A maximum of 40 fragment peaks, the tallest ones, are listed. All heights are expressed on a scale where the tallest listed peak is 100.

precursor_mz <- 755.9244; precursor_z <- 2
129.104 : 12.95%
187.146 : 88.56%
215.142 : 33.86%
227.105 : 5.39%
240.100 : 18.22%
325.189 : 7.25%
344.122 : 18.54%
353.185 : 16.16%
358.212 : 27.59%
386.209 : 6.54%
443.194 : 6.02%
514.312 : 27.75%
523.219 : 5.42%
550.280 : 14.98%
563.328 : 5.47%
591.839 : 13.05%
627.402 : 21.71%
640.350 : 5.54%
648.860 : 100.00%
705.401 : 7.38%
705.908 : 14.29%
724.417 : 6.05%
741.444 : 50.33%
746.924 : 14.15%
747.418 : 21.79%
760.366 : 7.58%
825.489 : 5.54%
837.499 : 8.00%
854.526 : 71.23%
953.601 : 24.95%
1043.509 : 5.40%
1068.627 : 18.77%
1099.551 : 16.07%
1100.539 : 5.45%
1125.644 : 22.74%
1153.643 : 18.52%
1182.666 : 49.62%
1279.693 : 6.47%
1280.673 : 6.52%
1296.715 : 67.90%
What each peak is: 648.86: y12++, 187.15: a2+, 854.53: y7+, 1296.72: y12+, 741.44: y6+, 1182.67: y11+, 215.14: b2+, 514.31: y4+, 358.21: y3+, 953.60: y8+, 1125.64: y10+, 747.42: parent-NH3++, 627.40: y5+, 1068.63: y9+, 344.12: internal-NGGD, 1153.64: b11+, 746.92: parent-H2O++, 591.84: y11++, 129.10: y1-H2O+, 837.50: y7-NH3+, 705.40: y13++, 386.21: b4+, 1279.69: y12-NH3+, 724.42: y6-NH3+, 640.35: y12-NH3++, 563.33: y10++
Candidates, best first:
1) TLNGGDVINLRPNK (confidence 99%)
Modified residues: none | Elemental formula: C64H111N21O21 | Calculated mass: 1509.8263 Da | Mass error: +5.2 ppm | Matched intensity: 85% | Backbone bonds with an ion: 11 of 13 | Protein's organism: Homo sapiens

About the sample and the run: Species: Homo sapiens. The method of fragmentation was HCD.